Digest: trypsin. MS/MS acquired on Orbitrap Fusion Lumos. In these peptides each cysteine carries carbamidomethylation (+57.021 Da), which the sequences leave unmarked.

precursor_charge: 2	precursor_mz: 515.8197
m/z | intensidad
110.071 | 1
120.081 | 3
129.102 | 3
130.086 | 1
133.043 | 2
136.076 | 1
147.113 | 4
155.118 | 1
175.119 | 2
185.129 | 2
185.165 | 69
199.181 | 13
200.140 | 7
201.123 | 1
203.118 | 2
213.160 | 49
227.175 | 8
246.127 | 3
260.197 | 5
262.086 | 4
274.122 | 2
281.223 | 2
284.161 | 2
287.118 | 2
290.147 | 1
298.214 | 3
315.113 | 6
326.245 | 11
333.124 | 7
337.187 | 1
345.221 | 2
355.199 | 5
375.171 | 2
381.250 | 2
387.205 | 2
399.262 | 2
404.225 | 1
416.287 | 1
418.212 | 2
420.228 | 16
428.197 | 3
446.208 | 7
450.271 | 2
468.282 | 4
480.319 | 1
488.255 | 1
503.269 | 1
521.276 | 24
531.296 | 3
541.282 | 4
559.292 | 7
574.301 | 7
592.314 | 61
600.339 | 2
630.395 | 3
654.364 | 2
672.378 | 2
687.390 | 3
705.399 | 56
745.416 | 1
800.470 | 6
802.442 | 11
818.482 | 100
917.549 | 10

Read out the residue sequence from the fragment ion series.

Neutral mass 1029.625 Da (precursor m/z 515.8197, 2+).

We read the y series from the C-terminus, starting from water plus a proton (19.018):
y1 147.113: +128.095 = K
y2 260.197: +113.084 = L/I
y3 420.228: +160.031 = C(+57.02)
y4 521.276: +101.048 = T
y5 592.314: +71.038 = A
y6 705.399: +113.085 = L/I
y7 818.482: +113.083 = L/I
y8 917.549: +99.067 = V
Mass difference, last y ion to MH+: 113.08 = L/I

Beginning at a proton (1.007), read the b ions from the N-terminus:
b2 213.160: +212.153 = possibly L/I + V (order not shown)
b3 326.245: +113.085 = L/I

It matches LVLLATCIK, which is 1029.626 Da by calculation. Telling L from I takes more than these masses.

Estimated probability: 99%
Peak identities: y1 +K at 147.11, y2 +I at 260.20, y3 +C at 420.23, y4 +T at 521.28, y5 +A at 592.31, y6 +L at 705.40, y7 +L at 818.48, y8 +V at 917.55, b2 +LV at 213.16, b3 +L at 326.25, y1-H2O at 129.10, y1-NH3 at 130.09, y4-H2O at 503.27, y5-H2O at 574.30, y6-H2O at 687.39, y7-H2O at 800.47, y8-H2O 2+ at 450.27, a2 at 185.17, int(LA) at 185.13, int(LL-CO) at 199.18, int(LL) at 227.18, int(CI-CO) at 246.13, int(TC) at 262.09, int(CI) at 274.12, int(LLA) at 298.21, int(ATC-H2O) at 315.11, int(ATC) at 333.12, int(TCI) at 375.17, int(LLAT) at 399.26, int(LATC) at 446.21, C(cam) immonium at 133.04